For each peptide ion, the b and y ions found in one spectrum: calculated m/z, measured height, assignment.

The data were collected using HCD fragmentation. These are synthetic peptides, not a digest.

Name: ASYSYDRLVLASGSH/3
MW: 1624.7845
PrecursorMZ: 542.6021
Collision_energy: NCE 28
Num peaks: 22
156.08 44 y1
159.08 21 b2
243.11 6 y2
286.15 4 y6^2
300.13 8 y3
322.14 2 b3
387.16 23 y4
409.17 3 b4
422.19 4 b7^2
458.20 30 y5
470.27 6 y9^2
478.73 5 b8^2
527.79 13 y10^2
571.28 37 y6
609.32 38 y11^2
652.83 100 y12^2
670.35 4 y7
734.36 70 y13^2
777.88 23 y14^2
843.36 4 b7
956.45 9 b8
1055.52 6 b9

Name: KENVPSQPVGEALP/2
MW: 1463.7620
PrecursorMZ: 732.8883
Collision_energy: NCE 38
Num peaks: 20
116.07 100 y1
229.15 16 y2
258.14 11 b2
300.19 2 y3
372.19 6 b3
392.20 5 b7^2
440.73 5 b8^2
471.26 43 b4
518.77 2 b10^2
568.31 5 b5
583.30 2 b11^2
655.34 5 b6
682.38 3 y7
783.40 57 b7
880.45 3 b8
897.47 2 y9
979.52 8 b9
1036.54 5 b10
1165.58 7 b11
1236.62 8 b12

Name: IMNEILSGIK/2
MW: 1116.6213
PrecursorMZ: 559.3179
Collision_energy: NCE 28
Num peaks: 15
147.11 8 y1
245.13 22 b2
260.20 3 y2
317.22 6 y3
359.17 4 b3
404.25 9 y4
437.26 2 y8^2
488.22 5 b4
502.78 13 y9^2
517.33 14 y5
601.30 3 b5
630.42 15 y6
759.46 14 y7
873.50 100 y8
1004.54 34 y9

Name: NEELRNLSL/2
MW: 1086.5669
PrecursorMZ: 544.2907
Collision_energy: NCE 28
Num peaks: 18
132.10 36 y1
219.13 74 y2
244.09 58 b2
332.22 2 y3
373.14 27 b3
378.69 14 b6^2
435.23 14 b7^2
446.26 1 y4
478.74 15 b8^2
486.22 2 b4
602.36 31 y5
642.32 10 b5
715.45 51 y6
756.36 35 b6
844.49 100 y7
869.45 52 b7
956.48 24 b8
973.53 8 y8

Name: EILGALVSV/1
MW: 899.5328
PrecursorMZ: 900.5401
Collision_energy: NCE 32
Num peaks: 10
205.12 10 y2
243.13 21 b2
304.19 5 y3
356.22 11 b3
413.24 17 b4
417.27 2 y4
484.28 100 b5
597.36 41 b6
696.43 11 b7
783.46 2 b8

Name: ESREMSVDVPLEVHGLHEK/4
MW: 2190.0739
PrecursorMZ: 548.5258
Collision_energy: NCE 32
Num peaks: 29
147.11 9 y1
207.11 3 y3^2
276.16 5 y2
360.69 2 y6^2
386.88 18 y10^3
410.23 2 y7^2
413.21 7 y3
467.70 3 b8^2
474.75 6 y8^2
502.23 3 b4
520.28 2 y14^3
526.30 2 y4
531.29 11 y9^2
555.93 2 b15^3
563.96 2 y15^3
579.82 100 y10^2
583.32 12 y5
629.35 7 y11^2
633.27 5 b5
686.86 12 y12^2
720.30 14 b6
720.38 10 y6
736.40 2 y13^2
819.45 10 y7
934.39 34 b8
948.49 15 y8
1033.46 5 b9
1061.57 5 y9
1158.63 8 y10

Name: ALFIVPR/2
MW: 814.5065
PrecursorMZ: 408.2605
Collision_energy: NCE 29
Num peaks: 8
175.12 9 y1
185.13 24 b2
272.17 21 y2
316.20 2 y5^2
332.20 7 b3
371.24 48 y3
484.32 61 y4
631.39 100 y5

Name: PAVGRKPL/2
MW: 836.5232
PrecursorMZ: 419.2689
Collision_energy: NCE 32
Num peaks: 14
132.10 2 y1
169.10 41 b2
229.15 14 y2
305.20 1 b6^2
335.22 6 y6^2
353.72 2 b7^2
357.25 3 y3
370.74 10 y7^2
481.29 2 b5
513.35 2 y4
570.37 38 y5
609.38 12 b6
669.44 83 y6
740.48 100 y7

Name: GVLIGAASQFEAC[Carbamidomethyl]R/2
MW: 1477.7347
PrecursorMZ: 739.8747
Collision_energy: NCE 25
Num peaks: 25
157.10 4 b2
175.12 4 y1
270.18 53 b3
335.15 5 y2
383.27 10 b4
406.19 9 y3
440.29 3 b5
511.32 7 b6
520.23 3 y9^2
535.23 7 y4
548.75 5 y10^2
582.36 7 b7
605.29 22 y11^2
661.83 13 y12^2
669.39 2 b8
682.30 14 y5
797.45 1 b9
810.36 9 y6
897.39 37 y7
944.52 6 b10
968.43 34 y8
1039.46 17 y9
1096.48 100 y10
1209.57 16 y11
1322.65 1 y12

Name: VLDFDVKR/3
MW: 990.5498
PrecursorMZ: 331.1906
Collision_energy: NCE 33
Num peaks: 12
175.12 61 y1
201.64 14 y3^2
213.16 4 b2
259.16 6 y4^2
303.21 42 y2
332.69 26 y5^2
390.21 9 y6^2
402.28 82 y3
446.75 2 y7^2
517.31 100 y4
664.38 58 y5
779.40 59 y6

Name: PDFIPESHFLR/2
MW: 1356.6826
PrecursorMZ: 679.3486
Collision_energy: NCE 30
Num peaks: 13
175.12 2 y1
213.09 23 b2
360.16 58 b3
443.23 8 y7^2
473.24 7 b4
499.77 1 y8^2
572.33 1 y4
659.36 5 y5
788.40 2 y6
885.46 100 y7
998.54 6 y8
1145.61 5 y9
1260.64 3 y10

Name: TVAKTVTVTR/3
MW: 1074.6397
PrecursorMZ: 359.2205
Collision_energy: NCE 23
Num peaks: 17
175.12 6 y1
201.12 24 b2
238.65 4 y4^2
276.17 15 y2
300.69 1 b6^2
375.24 21 y3
400.26 4 b4
402.75 9 y7^2
438.27 100 y8^2
476.28 30 y4
487.80 25 y9^2
501.30 6 b5
575.35 12 y5
600.37 5 b6
676.40 46 y6
701.42 2 b7
804.49 2 y7

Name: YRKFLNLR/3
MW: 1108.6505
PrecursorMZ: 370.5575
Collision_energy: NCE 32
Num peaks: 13
175.12 78 y1
224.64 1 b3^2
258.17 2 y4^2
288.20 47 y2
298.17 15 b4^2
320.17 16 b2
402.25 100 y3
448.27 44 b3
473.80 7 y7^2
515.33 46 y4
595.34 19 b4
662.40 11 y5
708.42 4 b5

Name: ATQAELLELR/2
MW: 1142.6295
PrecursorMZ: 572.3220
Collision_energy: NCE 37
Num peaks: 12
173.09 13 b2
175.12 22 y1
288.20 52 y2
301.15 11 b3
372.19 7 b4
417.25 27 y3
501.23 1 b5
530.33 44 y4
643.41 54 y5
772.46 66 y6
843.49 100 y7
971.55 31 y8